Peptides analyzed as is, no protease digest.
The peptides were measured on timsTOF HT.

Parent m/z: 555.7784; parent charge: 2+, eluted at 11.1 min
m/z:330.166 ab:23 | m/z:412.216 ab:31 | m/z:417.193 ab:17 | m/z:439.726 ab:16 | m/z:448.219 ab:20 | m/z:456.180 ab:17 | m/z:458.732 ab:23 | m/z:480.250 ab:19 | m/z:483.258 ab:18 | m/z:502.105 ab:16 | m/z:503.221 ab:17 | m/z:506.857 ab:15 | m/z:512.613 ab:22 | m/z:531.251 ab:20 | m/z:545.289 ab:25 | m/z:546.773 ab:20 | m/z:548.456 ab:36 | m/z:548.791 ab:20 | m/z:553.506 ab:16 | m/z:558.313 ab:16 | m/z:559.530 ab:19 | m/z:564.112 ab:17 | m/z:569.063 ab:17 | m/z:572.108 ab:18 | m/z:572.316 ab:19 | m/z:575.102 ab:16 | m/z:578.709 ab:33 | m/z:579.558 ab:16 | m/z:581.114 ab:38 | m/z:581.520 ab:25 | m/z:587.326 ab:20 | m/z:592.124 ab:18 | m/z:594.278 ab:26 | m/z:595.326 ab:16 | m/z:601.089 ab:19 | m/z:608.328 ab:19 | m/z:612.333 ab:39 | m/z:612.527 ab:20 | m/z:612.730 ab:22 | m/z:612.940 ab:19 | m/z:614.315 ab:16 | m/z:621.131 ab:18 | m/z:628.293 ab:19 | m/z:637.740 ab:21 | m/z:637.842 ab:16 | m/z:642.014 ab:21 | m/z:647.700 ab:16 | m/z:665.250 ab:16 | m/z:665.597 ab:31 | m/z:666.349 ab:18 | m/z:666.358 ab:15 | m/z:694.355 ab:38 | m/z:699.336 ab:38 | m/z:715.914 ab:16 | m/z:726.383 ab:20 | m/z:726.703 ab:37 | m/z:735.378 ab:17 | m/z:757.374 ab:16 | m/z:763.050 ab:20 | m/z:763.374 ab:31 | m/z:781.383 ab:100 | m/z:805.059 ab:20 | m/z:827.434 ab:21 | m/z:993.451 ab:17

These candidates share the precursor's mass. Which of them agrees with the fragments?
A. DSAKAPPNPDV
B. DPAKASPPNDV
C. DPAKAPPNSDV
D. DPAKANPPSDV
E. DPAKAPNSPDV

DPAKAPNSPDV, choice E.

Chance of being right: 0.99
Fragment ions: 330.166 -> y_3, 412.216 -> b_4, 417.193 -> y_4, 439.726 -> b_9++, 483.258 -> b_5, 531.251 -> y_5, 546.773 -> parent-H2O++, 628.293 -> y_6, 666.358 -> a_7, 694.355 -> b_7, 699.336 -> y_7, 763.374 -> b_8-H2O, 781.383 -> b_8, 827.434 -> y_8, 993.451 -> b_10